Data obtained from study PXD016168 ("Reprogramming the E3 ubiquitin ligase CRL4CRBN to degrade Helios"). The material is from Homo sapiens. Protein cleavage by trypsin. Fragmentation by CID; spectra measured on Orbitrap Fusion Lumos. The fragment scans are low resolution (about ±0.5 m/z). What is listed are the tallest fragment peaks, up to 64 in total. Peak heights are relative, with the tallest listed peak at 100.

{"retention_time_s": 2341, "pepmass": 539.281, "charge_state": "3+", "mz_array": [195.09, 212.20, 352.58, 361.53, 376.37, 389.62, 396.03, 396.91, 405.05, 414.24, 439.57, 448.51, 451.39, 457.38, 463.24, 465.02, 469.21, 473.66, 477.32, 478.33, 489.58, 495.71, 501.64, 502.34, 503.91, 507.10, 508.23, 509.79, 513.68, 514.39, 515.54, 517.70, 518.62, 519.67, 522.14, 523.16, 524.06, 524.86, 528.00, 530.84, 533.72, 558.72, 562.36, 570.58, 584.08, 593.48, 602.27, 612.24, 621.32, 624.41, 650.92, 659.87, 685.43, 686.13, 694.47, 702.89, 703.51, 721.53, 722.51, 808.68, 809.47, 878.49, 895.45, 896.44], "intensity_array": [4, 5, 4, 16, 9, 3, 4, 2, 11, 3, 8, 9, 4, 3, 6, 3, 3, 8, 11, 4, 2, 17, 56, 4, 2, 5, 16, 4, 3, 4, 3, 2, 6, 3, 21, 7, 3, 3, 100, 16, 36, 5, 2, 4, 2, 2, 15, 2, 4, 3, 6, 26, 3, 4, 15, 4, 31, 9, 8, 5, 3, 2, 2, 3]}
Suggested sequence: NPSDSAVHSPFTK[TMT6plex]
Confidence: very high, 99%
Modified residues: a TMT 6/10/11-plex tag on K13
Elemental formula: C68[13C]4H111N18[15N]O23
Explained intensity: 33%
Bond coverage: 8 of 12
From protein: Ubiquitin-associated protein 2-like (UBAP2L, Q14157)
Residues: 408-420
Protein's organism: Homo sapiens
Measured neutral mass: 1614.821 Da
Order not fixed by the main ion series: S3-D4, S5-V7, H8-S9
Fragment annotation: b2 = 212.20; y4^2 = 361.53; y1 = 376.37; b8^2 or y5^2 = 405.05; b4 = 414.24; b9^2 = 448.51; y6^2 = 473.66; y2 = 477.32; y2 M+1 = 478.33; y12^3 = 501.64; prec-18^3 = 533.72; y9^2 = 602.27; y3 = 624.41; y4 = 721.53; b9 = 895.45